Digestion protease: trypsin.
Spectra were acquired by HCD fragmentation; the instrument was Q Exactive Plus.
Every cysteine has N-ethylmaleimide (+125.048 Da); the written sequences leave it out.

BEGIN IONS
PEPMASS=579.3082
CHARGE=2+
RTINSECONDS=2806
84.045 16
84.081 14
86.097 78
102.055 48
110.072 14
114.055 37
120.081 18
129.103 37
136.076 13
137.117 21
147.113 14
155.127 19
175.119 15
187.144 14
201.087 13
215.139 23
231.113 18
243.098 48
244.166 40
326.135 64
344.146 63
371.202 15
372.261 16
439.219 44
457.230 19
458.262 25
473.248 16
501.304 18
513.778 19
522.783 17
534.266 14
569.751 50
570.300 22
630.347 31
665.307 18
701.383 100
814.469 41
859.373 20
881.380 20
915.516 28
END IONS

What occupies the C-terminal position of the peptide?
K = lysine.

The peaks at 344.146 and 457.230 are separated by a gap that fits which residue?
Subtraction gives 113.084, which matches the residue mass of leucine or isoleucine (L/I) (113.084).

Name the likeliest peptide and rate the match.
(+42.01)-AETLAEEKPK - confident

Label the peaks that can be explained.
701.383 y6, 86.097 imm(L/I), 326.135 b3-H2O, 344.146 b3, 102.055 imm(E), 243.098 b2, 439.219 b4-H2O, 814.469 y7, 244.166 y2, 114.055 b1, 129.103 y1-H2O, 630.347 y5, 915.516 y8, 458.262 y8 2+, 215.139 internal-TL, 570.300 parent-H2O 2+, 513.778 y9-H2O 2+, 457.230 b4, 501.304 y4, 522.783 y9 2+, 84.045 imm(E-H2O), 372.261 y3, 187.144 internal-TL-CO, 147.113 y1, 84.081 imm(K-NH3), 201.087 internal-AE

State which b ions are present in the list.
b1, b2, b3 and b4.

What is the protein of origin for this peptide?
AT18503p (CG11184, Q6NN82), residues 2 to 11; number of other genes with the same peptide: 1.

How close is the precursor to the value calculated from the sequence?
Calculated m/z: 579.3061; error: +3.7 ppm.

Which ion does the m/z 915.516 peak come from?
That peak, m/z 915.516, is y8: the last 8 residues (TLAEEKPK), charge 1+.